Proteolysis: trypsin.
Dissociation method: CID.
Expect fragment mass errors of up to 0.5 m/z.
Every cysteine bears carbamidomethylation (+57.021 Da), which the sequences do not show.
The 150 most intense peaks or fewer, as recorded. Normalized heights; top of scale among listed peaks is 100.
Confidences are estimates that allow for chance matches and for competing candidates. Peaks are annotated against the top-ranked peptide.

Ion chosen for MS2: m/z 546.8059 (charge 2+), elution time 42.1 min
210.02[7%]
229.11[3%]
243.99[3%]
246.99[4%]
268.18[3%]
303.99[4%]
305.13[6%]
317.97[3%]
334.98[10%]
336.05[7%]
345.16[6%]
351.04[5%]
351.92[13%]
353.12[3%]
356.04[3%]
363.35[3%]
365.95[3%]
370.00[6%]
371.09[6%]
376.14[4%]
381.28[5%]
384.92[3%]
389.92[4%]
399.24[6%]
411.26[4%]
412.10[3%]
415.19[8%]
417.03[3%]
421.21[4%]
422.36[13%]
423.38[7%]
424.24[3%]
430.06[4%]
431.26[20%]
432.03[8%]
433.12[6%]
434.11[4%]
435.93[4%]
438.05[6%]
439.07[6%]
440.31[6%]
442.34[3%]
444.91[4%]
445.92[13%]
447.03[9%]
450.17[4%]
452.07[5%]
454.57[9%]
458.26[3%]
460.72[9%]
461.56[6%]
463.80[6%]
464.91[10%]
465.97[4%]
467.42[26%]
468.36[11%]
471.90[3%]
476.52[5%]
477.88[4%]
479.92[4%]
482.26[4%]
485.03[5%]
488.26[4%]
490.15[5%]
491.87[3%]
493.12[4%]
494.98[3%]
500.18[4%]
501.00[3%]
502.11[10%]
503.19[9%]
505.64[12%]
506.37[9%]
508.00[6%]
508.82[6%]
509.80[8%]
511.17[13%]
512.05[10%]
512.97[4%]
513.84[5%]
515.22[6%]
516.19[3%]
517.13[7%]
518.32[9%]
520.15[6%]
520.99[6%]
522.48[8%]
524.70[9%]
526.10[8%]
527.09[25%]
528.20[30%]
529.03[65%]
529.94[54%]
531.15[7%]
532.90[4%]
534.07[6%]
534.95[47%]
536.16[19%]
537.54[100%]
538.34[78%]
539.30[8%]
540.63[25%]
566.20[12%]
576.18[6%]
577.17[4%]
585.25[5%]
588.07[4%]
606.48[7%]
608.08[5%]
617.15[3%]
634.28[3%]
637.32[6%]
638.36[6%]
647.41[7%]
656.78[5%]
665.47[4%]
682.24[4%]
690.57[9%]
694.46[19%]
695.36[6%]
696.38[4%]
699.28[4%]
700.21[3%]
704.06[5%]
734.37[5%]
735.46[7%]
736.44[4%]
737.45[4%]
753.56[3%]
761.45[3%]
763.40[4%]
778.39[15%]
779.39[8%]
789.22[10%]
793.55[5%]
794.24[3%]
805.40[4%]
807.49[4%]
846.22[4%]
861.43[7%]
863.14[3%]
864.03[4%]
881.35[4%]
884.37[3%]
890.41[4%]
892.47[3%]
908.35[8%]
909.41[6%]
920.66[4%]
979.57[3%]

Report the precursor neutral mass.
With 1.00728 as the proton mass, (m/z − 1.00728) × 2 = 1091.597 Da.

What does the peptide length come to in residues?
10 amino acid residues.

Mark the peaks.
y2 +ER 303.99, y4 +VY 566.20, y6 +GA 694.46, b4 399.24, b6 +GA 527.09, b8 or y7-H2O 789.22, p-H2O++ 537.54, y6 M+1 695.36

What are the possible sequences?
1. IATLGAVYER, near certain, 99%

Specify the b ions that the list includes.
b4 and b6.

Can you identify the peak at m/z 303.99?
The peak at m/z 303.99 is the ion y2, which here means the last 2 residues (ER), charge 1+.

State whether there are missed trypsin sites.
Missed sites: 0.